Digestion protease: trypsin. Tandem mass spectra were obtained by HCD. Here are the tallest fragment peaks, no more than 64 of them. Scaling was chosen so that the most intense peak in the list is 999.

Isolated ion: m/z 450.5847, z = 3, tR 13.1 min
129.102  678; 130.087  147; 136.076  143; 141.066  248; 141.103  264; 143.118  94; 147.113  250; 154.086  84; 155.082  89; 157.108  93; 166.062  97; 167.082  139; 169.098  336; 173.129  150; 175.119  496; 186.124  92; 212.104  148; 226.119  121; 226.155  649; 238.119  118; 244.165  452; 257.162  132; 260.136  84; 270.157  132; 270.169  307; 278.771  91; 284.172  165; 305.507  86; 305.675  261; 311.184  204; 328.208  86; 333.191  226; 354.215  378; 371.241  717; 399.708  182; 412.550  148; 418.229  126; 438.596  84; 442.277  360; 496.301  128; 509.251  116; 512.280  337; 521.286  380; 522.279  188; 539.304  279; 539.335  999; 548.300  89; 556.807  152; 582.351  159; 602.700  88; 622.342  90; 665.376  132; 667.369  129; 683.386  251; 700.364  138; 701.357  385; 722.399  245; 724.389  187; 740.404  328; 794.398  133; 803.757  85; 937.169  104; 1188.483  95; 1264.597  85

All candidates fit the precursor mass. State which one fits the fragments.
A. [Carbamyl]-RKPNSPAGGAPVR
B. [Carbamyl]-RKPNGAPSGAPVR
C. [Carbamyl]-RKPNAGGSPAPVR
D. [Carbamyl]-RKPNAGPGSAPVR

Answer: C, [Carbamyl]-RKPNAGGSPAPVR.

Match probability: 0.99
Ions assigned: 141.10 = int. PA-28 | 157.11 = y1-18 | 169.10 = int. PA | 175.12 = y1 | 186.12 = y3^2+ | 212.10 = int. PN | 226.16 = int. KP | 257.16 = y2-17 | 270.16 = b4^2+ | 270.17 = y5^2+ | 305.68 = b5^2+ | 311.18 = b2-17 | 328.21 = b2 | 333.19 = y7-18^2+ | 354.22 = y3-17 | 371.24 = y3 | 442.28 = y4 | 521.29 = b4-18 | 522.28 = b4-17 | 539.30 = b4 | 539.34 = y5 | 665.38 = y7-18 | 667.37 = b6 | 683.39 = y7 | 722.40 = y8-18 | 724.39 = b7 | 740.40 = y8 | 794.40 = b8-17